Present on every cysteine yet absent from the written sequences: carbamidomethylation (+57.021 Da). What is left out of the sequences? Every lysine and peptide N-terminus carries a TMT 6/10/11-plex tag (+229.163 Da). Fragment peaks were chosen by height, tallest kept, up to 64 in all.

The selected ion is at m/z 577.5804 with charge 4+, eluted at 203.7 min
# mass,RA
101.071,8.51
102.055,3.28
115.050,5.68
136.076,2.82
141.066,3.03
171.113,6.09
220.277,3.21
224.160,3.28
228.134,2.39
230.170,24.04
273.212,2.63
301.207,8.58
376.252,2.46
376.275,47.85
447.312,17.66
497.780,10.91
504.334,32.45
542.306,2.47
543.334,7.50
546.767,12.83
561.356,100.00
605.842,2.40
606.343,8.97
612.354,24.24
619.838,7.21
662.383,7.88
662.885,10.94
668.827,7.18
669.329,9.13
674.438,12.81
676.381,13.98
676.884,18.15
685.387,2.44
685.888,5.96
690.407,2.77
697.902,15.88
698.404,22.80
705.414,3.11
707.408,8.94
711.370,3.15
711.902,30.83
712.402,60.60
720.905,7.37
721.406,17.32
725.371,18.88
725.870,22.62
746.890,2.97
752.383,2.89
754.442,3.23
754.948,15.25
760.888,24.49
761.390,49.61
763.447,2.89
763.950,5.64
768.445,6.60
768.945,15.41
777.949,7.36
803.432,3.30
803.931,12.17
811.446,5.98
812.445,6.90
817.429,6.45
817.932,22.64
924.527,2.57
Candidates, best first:
- ALES(ph)PERPFLAILGGAK	99%
Precursor error: +5.2 ppm
Bond coverage: 11 of 16
Species: Mus musculus
Observed mass: 2306.292 Da
Order not fixed by the main ion series: L2-E3, S4-R7, P8-F9
What each peak is:
m/z 376.275: y1
m/z 447.312: y2
m/z 224.160: y2²⁺
m/z 504.334: y3
m/z 561.356: y4
m/z 674.438: y5
m/z 301.207: b1
m/z 543.334: b3
m/z 546.767: b7²⁺
m/z 668.827: b9²⁺
m/z 725.371: b10²⁺
m/z 760.888: b11²⁺
m/z 817.429: b12²⁺
m/z 612.354: b4-H3PO4
m/z 497.780: b7-H3PO4²⁺
m/z 619.838: b9-H3PO4²⁺
m/z 676.381: b10-H3PO4²⁺
m/z 711.902: b11-H3PO4²⁺
m/z 768.445: b12-H3PO4²⁺
m/z 273.212: a1
m/z 115.050: int(GG)
m/z 171.113: int(LG)
m/z 228.134: int(LGG)
m/z 102.055: E immonium
m/z 230.170: whole tag
m/z 669.329: b9²⁺ isotope
m/z 676.884: b10-H3PO4²⁺ isotope
m/z 725.870: b10²⁺ isotope

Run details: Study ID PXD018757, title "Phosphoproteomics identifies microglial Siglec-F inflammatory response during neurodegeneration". The analysed material came from Mus musculus. Sample details: method: TMT labelled, phosphopeptide enrichment, LC-MS/MS. The peptides result from digestion with trypsin. Fragmentation technique: HCD.